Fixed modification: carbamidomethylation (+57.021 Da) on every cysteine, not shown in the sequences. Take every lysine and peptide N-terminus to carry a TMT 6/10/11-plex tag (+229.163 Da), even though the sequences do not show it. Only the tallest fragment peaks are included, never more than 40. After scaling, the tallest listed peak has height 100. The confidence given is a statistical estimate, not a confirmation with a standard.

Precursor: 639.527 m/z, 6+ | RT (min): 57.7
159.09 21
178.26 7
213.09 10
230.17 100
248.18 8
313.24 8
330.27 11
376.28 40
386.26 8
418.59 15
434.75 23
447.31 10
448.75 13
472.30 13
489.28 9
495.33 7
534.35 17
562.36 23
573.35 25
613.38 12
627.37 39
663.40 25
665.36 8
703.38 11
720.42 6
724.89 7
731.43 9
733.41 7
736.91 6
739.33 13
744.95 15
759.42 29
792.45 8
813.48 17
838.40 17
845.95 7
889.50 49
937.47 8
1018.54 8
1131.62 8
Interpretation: IETWHKPDLGTQENVHKLEPETWK (99%)
Monoisotopic mass: 3831.1131 Da
Intensity explained: 75%
Backbone bonds with an ion: 17 of 23
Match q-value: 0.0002
Order not fixed by the main ion series: I1-E2, P7-D8, L9-E13
Interpreted peaks: immonium W = 159.09, int(PD) = 213.09, whole tag = 230.17, y_1 = 376.28, b_6+++ = 418.59, b_5++ = 448.75, b_2 = 472.30, b_8+++ = 489.28, int(HK) = 495.33, y_2 = 562.36, b_3 = 573.35, b_6++ = 627.37, y_3 = 663.40, b_13+++ = 665.36, b_14+++ = 703.38, a_4 = 731.43, b_8++ = 733.41, y_8++ = 744.95, b_4 = 759.42, y_4 = 792.45, y_9++ = 813.48, y_5 = 889.50, y_6 = 1018.54, y_7 = 1131.62
Looks chimeric with: CADYVVTGTWSAK (3+, m/z 639.34): y_2 = 447.31, y_3 = 534.35, y_4 = 720.42, b_4 = 739.33, b_5 = 838.40, b_6 = 937.47

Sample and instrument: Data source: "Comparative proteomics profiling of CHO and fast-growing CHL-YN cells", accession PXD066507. The sample comes from Cricetulus griseus. Conditions of this sample: tmt channels: CHO-K1-IgG cells, CHL-YN-IgG cells, lung tissue (triplicates); fraction: 12. Digestion of the proteins employed trypsin. The measurements used Orbitrap Fusion Lumos as the mass spectrometer and HCD for fragmentation.